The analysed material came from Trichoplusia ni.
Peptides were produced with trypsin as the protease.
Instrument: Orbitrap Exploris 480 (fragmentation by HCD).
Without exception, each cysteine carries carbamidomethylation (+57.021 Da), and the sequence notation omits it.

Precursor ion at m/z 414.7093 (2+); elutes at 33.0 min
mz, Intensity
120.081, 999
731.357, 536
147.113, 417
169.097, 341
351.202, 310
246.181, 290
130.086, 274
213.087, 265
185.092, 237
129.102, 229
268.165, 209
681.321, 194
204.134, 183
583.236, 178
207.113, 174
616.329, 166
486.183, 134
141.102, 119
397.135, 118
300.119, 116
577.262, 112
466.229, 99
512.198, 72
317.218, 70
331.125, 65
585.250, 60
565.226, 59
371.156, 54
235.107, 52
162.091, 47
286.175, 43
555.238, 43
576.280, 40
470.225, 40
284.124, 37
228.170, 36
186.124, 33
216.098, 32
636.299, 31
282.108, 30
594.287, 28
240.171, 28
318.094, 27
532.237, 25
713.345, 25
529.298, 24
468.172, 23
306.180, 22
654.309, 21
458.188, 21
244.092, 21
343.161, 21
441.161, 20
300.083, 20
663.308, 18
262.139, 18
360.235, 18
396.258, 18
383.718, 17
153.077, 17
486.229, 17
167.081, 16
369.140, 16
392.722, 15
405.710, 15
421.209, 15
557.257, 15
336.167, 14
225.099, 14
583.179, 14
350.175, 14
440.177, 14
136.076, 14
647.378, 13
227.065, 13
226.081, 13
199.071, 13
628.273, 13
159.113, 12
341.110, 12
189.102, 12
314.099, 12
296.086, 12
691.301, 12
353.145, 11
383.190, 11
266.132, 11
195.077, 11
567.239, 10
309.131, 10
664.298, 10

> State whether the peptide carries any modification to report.
Modifications to report: none.

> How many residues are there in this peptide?
The peptide has 8 residues.

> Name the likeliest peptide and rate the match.
PDSDPAVK
Match confidence: 0.99

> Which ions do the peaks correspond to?
y1-H2O+ = 129.102, y1-NH3+ = 130.086, y1+ = 147.113, a2+ = 185.092, b2-H2O+ = 195.077, b2+ = 213.087, y2-H2O+ = 228.170, y2+ = 246.181, int(PAV) = 268.165, b3-H2O+ = 282.108, int(DPA) = 284.124, int(DSD-H2O) = 300.083, b3+ = 300.119, y3+ = 317.218, int(DSD) = 318.094, int(SDPA) = 371.156, int(DPAV) = 383.190, y4-H2O+ = 396.258, b4-H2O+ = 397.135, b5+ = 512.198, y5+ = 529.298, a6+ = 555.238, b6-H2O+ = 565.226, b6+ = 583.236, y6+ = 616.329, b7-H2O+ = 664.298, y7-H2O+ = 713.345, y7+ = 731.357

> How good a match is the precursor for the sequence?
The calculated m/z is 414.7085, so the error is +1.9 ppm.

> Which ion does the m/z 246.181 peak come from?
The signal at m/z 246.181 corresponds to y2+, namely the last 2 residues (VK), charge 1+.